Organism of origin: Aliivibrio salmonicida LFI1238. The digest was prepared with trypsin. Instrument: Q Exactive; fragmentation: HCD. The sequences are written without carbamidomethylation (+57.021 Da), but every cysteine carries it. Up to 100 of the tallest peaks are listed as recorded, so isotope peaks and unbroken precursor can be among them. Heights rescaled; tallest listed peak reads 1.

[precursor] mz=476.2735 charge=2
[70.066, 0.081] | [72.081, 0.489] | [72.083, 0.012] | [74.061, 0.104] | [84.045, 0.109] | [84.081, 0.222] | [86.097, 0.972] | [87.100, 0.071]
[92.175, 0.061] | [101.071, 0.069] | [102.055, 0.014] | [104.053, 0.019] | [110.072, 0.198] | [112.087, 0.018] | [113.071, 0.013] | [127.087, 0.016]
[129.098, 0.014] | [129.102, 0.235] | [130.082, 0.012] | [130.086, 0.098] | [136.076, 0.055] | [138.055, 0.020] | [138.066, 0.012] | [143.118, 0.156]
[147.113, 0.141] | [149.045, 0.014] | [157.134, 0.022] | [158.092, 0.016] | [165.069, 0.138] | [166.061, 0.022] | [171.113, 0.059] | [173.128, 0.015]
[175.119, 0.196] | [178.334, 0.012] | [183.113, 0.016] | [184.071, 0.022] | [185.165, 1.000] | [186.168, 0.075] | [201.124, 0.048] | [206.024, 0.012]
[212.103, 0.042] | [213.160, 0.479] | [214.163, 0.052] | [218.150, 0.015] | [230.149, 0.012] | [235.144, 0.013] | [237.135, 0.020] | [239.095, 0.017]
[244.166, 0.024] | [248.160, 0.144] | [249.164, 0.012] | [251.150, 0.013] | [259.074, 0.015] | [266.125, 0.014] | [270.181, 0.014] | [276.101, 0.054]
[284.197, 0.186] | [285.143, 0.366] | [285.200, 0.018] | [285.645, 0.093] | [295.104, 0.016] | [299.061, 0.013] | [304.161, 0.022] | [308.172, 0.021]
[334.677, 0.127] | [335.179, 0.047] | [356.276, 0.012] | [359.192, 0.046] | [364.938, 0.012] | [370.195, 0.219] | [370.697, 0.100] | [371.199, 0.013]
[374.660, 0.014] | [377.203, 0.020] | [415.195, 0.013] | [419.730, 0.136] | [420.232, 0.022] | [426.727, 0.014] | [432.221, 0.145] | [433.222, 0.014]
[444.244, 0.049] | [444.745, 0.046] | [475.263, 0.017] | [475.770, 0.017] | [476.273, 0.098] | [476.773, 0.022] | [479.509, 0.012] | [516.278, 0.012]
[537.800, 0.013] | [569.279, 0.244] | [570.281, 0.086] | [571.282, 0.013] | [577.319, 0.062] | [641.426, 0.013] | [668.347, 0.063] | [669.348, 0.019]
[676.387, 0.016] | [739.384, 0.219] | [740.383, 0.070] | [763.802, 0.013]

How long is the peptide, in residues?
It contains 8 residues.

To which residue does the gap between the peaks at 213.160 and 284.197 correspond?
With a residue mass of 71.037, alanine (A) matches the gap of 71.037.

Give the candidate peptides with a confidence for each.
LVAVHQER
Reliability: 0.99
Alternative assignments: none in contention

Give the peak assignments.
y1 175.119; y2 304.161; y3 432.221; y4 569.279; y4^2 285.143; y5 668.347; y5^2 334.677; y6 739.384; y6^2 370.195; y7^2 419.730; b2 213.160; b3 284.197; y1-17 158.092; y3-17 415.195; a2 185.165; precursor^2 476.273; int VA-28 143.118; int VA 171.113; int VH 237.135; int HQ 266.125; int VAV 270.181; int AVH 308.172; V immonium 72.081; E-18 immonium 84.045; L/I immonium 86.097; Q immonium 101.071; E immonium 102.055; H immonium 110.072; R-17 immonium 112.087; L/I immonium isotope 87.100; a2 isotope 186.168; b2 isotope 214.163; b3 isotope 285.200; y4^2 isotope 285.645; y5^2 isotope 335.179; y6^2 isotope 370.697; y6^2 2nd isotope 371.199; y7^2 isotope 420.232; y3 isotope 433.222; precursor^2 isotope 476.773; y4 isotope 570.281; y4 2nd isotope 571.282; y5 isotope 669.348; y6 isotope 740.383

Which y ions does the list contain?
y1, y2, y3, y4, y5, y6 and y7.

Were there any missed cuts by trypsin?
The peptide contains none.

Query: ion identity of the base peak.
At m/z 185.165: a2, corresponding to the first 2 residues (LV), charge 1+, minus CO.